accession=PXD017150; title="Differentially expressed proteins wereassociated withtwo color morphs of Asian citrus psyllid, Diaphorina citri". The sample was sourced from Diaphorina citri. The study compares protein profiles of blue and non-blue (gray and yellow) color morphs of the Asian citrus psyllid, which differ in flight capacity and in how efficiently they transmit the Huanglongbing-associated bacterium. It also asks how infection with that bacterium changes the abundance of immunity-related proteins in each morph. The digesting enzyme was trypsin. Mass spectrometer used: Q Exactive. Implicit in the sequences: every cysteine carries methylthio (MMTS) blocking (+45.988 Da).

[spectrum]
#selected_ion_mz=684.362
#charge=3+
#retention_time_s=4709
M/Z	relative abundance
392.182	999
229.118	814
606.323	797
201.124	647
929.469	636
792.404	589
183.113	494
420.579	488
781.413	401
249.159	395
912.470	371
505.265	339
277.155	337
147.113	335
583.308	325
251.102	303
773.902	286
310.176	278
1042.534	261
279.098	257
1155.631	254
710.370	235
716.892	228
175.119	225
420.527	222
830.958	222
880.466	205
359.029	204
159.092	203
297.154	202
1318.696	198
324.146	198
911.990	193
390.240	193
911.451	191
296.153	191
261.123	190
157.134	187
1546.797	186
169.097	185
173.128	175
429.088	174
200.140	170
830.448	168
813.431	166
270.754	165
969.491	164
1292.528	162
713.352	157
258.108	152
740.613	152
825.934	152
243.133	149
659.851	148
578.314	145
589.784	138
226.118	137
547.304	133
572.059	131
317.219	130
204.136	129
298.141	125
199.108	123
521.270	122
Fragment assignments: 147.113 = y1 +K, 310.176 = y2 +Y, 606.323 = y5 +PQA, 792.404 = y6 +W, 929.469 = y7 +H, 1042.534 = y8 +I, 1155.631 = y9 +L, 578.314 = y9²⁺, 1318.696 = y10 +Y, 659.851 = y10²⁺, 1546.797 = y12 +DL, 773.902 = y12²⁺, 830.448 = y13²⁺ +L, 911.990 = y14²⁺ +Y, 969.491 = y15²⁺ +D, 229.118 = b2 +LD, 392.182 = b3 +Y, 505.265 = b4 +L, 201.124 = a2, 226.118 = internal PQ, 249.159 = internal YL-CO, 251.102 = internal DY-CO, 277.155 = internal YL, 279.098 = internal DY, 296.153 = internal HW-CO, 297.154 = internal PQA, 324.146 = internal HW, 390.240 = internal LYL, 159.092 = Imm-W
Potential peptides:
1. LDYLDLYLIHWPQAYK 0.99
PTMs: none | Elemental formula: C101H143N21O25 | Matched intensity: 58% | Protein's organism: Diaphorina citri | Precursor neutral mass: 2050.064 Da